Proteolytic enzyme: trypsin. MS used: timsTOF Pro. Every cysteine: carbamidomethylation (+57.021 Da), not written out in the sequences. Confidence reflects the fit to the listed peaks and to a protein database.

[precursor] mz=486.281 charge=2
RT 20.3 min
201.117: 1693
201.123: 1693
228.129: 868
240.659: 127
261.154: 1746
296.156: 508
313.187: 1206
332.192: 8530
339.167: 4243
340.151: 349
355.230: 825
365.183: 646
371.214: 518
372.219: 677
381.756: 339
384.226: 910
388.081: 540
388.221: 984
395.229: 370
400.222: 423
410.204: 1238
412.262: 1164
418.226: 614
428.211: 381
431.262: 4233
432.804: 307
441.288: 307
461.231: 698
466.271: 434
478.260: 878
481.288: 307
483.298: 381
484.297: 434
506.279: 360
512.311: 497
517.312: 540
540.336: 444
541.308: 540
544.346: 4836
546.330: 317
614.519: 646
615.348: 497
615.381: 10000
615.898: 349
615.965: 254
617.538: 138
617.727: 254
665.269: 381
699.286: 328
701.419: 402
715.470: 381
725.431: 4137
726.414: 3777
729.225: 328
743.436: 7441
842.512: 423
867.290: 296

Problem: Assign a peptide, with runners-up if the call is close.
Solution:
1. EVQALVAGGK (firm)

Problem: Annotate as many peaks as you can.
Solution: 201.123 -> a2, 261.154 -> y3, 313.187 -> int. QAL, 332.192 -> y4, 339.167 -> b3-H2O, 340.151 -> b3-NH3, 372.219 -> y8^2+, 410.204 -> b4-H2O, 428.211 -> b4, 431.262 -> y5, 541.308 -> b5, 544.346 -> y6, 615.381 -> y7, 726.414 -> y8-NH3, 743.436 -> y8, 842.512 -> y9

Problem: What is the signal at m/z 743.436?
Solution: m/z 743.436 is y8: the last 8 residues (QALVAGGK), charge 1+.